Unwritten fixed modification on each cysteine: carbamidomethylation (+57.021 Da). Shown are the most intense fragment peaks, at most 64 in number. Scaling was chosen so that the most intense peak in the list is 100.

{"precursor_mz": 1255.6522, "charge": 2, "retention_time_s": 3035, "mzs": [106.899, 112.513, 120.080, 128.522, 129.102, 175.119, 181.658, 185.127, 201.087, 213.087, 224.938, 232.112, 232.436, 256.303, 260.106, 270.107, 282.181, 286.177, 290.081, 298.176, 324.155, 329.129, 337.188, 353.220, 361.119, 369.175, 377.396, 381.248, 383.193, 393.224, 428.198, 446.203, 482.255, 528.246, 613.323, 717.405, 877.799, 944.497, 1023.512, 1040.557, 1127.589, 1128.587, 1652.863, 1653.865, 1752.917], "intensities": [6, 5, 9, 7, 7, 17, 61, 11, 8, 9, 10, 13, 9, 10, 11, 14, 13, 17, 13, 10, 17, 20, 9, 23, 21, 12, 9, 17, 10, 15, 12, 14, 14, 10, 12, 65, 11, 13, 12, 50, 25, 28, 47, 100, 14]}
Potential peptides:
1. LAECVSVVPVTVESPPEPGAVAFR | 90%
Chemical formula: C112H180N28O35S
Mass error: +0.5 ppm
Bonds covered: 7 of 23
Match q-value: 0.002
From protein: Docking protein 1 (Dok1, P97465)
Position in protein: 67-90
Neutral mass: 2509.290 Da
Residues the ladder does not order: L1-A2, E3-V8, P9-E13, P15-E17, P18-V21, A22-F23
Marked peaks: 717.405 [y7], 1040.557 [y10], 1652.863 [y16], 1128.587 [y11 M+1], 1127.589 [y11], 361.119 [int. AEC], 286.177 [a3], 324.155 [int. PPE], 175.119 [y1], 393.224 [y3], 446.203 [int. CVSV], 613.323 [int. PVTVES], 185.127 [b2], 298.176 [int. PVT], 120.080 [Imm-F]

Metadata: The sample comes from Mus musculus. Experimental condition: material: keratinocytes; genotype: Cre-inducible TurboID-MAP3K1 transgenic. Digested with trypsin. How were the spectra acquired? On Orbitrap Eclipse, using HCD.